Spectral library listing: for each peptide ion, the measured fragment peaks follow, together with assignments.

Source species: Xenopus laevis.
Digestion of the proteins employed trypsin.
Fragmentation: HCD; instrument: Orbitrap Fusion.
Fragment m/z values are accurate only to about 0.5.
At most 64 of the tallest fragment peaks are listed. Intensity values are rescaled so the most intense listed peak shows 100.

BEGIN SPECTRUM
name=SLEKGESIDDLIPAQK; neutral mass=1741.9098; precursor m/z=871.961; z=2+
peak_mz;Abundance;assignment
129.09;43;y(1)-H2O
130.10;22;
136.07;6;
147.08;15;y(1)
173.10;8;a(2)
175.17;8;
201.11;11;b(2)
237.10;7;
240.14;18;
258.17;16;y(2)-NH3
275.08;6;y(2)
297.16;11;
321.16;9;
327.21;6;
346.21;7;y(3)
425.25;5;y(4)-H2O
434.23;6;
439.20;5;
443.22;100;y(4)
444.15;24;y(4) M+1
515.21;5;b(5)
535.23;7;
556.35;6;y(5)
599.37;6;
621.53;5;
644.27;13;b(6)
669.23;7;
671.32;6;
697.63;6;
698.33;8;
707.67;16;y(13) 2+
713.39;4;b(7)-H2O
727.55;5;
771.75;5;
784.29;7;y(7)
803.08;11;
843.32;7;
855.51;7;
918.29;5;
948.99;4;
954.88;7;
971.38;8;
972.35;5;
1047.31;8;
1065.47;8;
1074.48;7;b(10)
1082.58;6;y(10)-NH3
1084.06;7;
1099.49;8;y(10)
1100.50;8;
1101.66;7;
1170.52;4;b(11)-NH3
1187.56;12;b(11)
1188.60;6;b(11) M+1
1228.46;5;
1230.47;5;
1231.64;5;
1283.66;5;b(12)-NH3
1285.69;15;y(12)
1286.65;12;y(12) M+1
1300.55;22;b(12)
1301.61;13;b(12) M+1
1302.58;5;
1413.74;5;y(13)
END SPECTRUM
Confidence: 0.99

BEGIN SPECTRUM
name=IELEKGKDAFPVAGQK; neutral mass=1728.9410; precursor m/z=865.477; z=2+
peak_mz;Abundance;assignment
129.22;38;y(1)-H2O or y(2)-H2O 2+
130.16;11;
147.08;18;y(1)
215.13;10;a(2)
240.28;15;
243.20;64;b(2)
256.97;23;
258.19;16;
275.18;19;y(2)
315.07;29;y(3)-NH3
329.10;12;
332.21;42;y(3)
356.30;23;b(3)
371.16;11;
372.17;12;
403.18;29;y(4)
428.21;30;
438.15;36;
439.32;14;
483.84;20;
485.21;25;b(4)
502.62;9;
539.47;14;
551.29;18;
579.31;12;
596.34;10;b(5)-NH3
599.26;51;y(6)
600.33;15;y(6) M+1
620.16;16;
623.44;36;y(12) 2+
650.32;14;
671.65;11;
679.12;14;
719.44;19;
737.01;12;
744.52;27;y(14) 2+
750.26;19;
790.56;14;
792.60;22;b(15) 2+
801.40;100;
815.95;58;
848.39;50;
902.66;9;
913.49;26;b(8)
932.46;15;y(9)
933.35;13;
947.51;12;
948.40;20;
1043.69;15;
1053.66;14;
1059.19;10;
1060.48;10;y(10)
1067.02;9;
1084.52;11;
1117.54;67;y(11)
1118.57;26;y(11) M+1
1131.61;37;b(10)
1132.52;24;b(10) M+1
1147.58;9;
1245.68;22;y(12)
1246.59;11;y(12) M+1
1327.70;16;b(12)
1398.73;14;b(13)
1456.80;12;
END SPECTRUM
Confidence: 0.99

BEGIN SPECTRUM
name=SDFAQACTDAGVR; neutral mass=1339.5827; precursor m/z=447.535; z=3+
peak_mz;Abundance;assignment
120.17;11;imm. F
129.10;14;
149.04;27;
157.05;17;y(1)-H2O
166.97;11;
175.06;25;y(1)
200.16;8;
203.04;7;b(2)
223.04;5;
225.04;9;
226.03;7;
227.06;8;
331.24;16;y(3)
342.98;56;
358.88;27;
359.96;27;
360.91;100;y(7) 2+
361.97;23;
402.23;36;y(4)
429.23;19;
431.03;16;
485.25;10;
517.18;17;y(5)
518.20;3;y(5) M+1
521.35;2;
531.11;3;b(5)-H2O
549.21;3;b(5)
582.31;2;
613.25;3;
614.28;3;
618.30;13;y(6)
619.31;4;y(6) M+1
669.29;5;
686.30;7;
703.94;3;
721.24;7;y(7)
740.30;4;
773.29;3;
774.36;5;y(8)-H2O
792.32;4;y(8)
803.67;1;
851.21;2;
869.40;1;
873.47;2;
875.60;1;
885.34;3;
903.46;2;
920.49;2;y(9)
938.50;2;
947.49;1;
END SPECTRUM
Confidence: 0.99

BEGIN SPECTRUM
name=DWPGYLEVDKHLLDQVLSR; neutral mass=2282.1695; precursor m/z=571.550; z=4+
peak_mz;Abundance;assignment
129.10;37;
136.11;37;imm. Y
143.07;52;
155.06;26;
175.13;29;y(1)
187.16;23;
244.03;23;y(2)-H2O
256.13;18;
274.06;100;a(2)
284.10;26;b(2)-H2O
285.14;15;
288.25;26;
302.15;31;b(2)
318.08;26;
325.52;18;
343.23;13;
370.62;17;
375.19;24;y(3)
431.22;18;b(7) 2+
435.50;13;
463.25;14;
474.22;63;y(4)
475.22;24;y(4) M+1
496.65;15;
540.66;37;y(9) 2+
563.15;66;
563.78;41;
587.23;72;
602.33;26;y(5)
604.71;22;
659.64;25;
661.60;82;
662.54;63;
686.08;21;
712.34;36;y(12) 2+
717.33;28;y(6)
762.90;19;
770.69;20;
771.52;36;
776.65;36;y(13) 2+
829.76;14;
830.55;31;y(7)
831.65;22;
833.27;30;y(14) 2+ or a(7)
834.42;15;
884.17;13;
914.58;14;y(15) 2+
915.52;13;
927.47;6;
943.52;76;y(8)
944.65;22;y(8) M+1
945.49;9;
1025.43;6;
1026.54;7;
1054.67;6;
1064.47;6;
1080.56;14;y(9)
1081.58;20;
1153.79;4;
1166.00;7;
1208.76;7;y(10)
1298.63;5;
1324.66;4;
1441.31;4;
END SPECTRUM
Confidence: 0.99

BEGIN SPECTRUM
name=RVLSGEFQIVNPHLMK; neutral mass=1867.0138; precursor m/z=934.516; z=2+
peak_mz;Abundance;assignment
129.07;33;a(1) or y(1)-H2O
130.12;8;
136.08;9;
147.00;12;y(1)
175.16;7;
207.17;22;
226.13;10;
227.12;8;
235.08;22;
244.07;15;
251.13;9;
321.16;7;
349.17;9;
391.19;11;y(3)
423.29;8;
434.11;7;
453.20;11;
459.24;9;b(8) 2+
479.19;8;
516.03;20;
516.95;11;
528.32;11;y(4)
565.22;8;b(10) 2+
565.96;10;
622.39;12;b(11) 2+
625.32;26;y(5) or b(6)-NH3
626.29;13;
642.26;13;b(6)
694.54;10;
695.48;12;
725.52;54;
739.56;100;b(13) 2+ or y(6)
740.38;34;
748.34;21;
796.12;64;b(14) 2+
797.02;23;
838.47;9;y(7)
861.63;26;b(15) 2+
869.56;10;
870.60;17;
871.43;11;
889.54;10;
917.40;26;b(8)
918.28;16;b(8) M+1
925.68;28;p-H2O 2+
926.58;33;
1002.40;8;a(9)
1003.56;7;
1013.59;13;b(9)-NH3
1030.52;12;b(9)
1031.49;9;b(9) M+1
1086.03;7;
1101.67;9;
1122.01;7;
1129.56;17;b(10)
1130.64;25;
1131.74;9;
1146.19;9;
1215.69;10;
1224.53;9;
1243.68;54;b(11)
1244.63;71;
1245.63;23;
1477.75;7;b(13)
END SPECTRUM
Confidence: 0.99

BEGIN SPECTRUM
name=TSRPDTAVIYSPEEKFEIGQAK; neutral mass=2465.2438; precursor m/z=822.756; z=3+
peak_mz;Abundance;assignment
129.20;29;
130.06;17;
136.08;63;imm. Y
147.05;15;y(1)
157.14;9;
199.14;10;
200.14;10;
218.21;20;y(2)
227.09;12;
244.14;12;
277.21;10;
329.20;9;
356.41;12;
365.21;21;b(7) 2+
394.03;10;
403.23;20;y(4)
414.93;23;b(8) 2+
422.33;12;
443.26;11;
460.88;19;y(8) 2+
471.30;21;b(9) 2+
505.37;10;
520.45;12;
539.29;26;b(5)-H2O
564.31;11;
581.36;10;
589.96;13;y(10) 2+
603.41;43;
629.50;17;y(11)-H2O 2+
638.08;37;y(11) 2+
638.91;43;
677.42;19;
682.42;34;
708.33;16;
729.19;21;b(7)
731.44;15;
759.39;100;
763.89;24;
792.36;27;y(7)
828.35;65;b(8)
829.30;52;
830.30;25;
911.25;12;b(16) 2+
913.44;17;a(9)
920.56;15;y(8)
941.46;58;b(9)
942.43;50;
975.46;12;
1011.20;11;
1049.53;20;y(9)
1058.67;9;
1061.65;18;y(19) 2+
1076.67;12;
1104.49;20;b(10)
1105.54;20;
1106.38;13;
1173.51;13;b(11)-H2O
1191.48;33;b(11)
1192.50;27;b(11) M+1
1275.66;44;y(11)
1276.60;33;y(11) M+1
1362.69;20;y(12)
1363.60;13;y(12) M+1
1526.66;10;
END SPECTRUM
Confidence: 0.99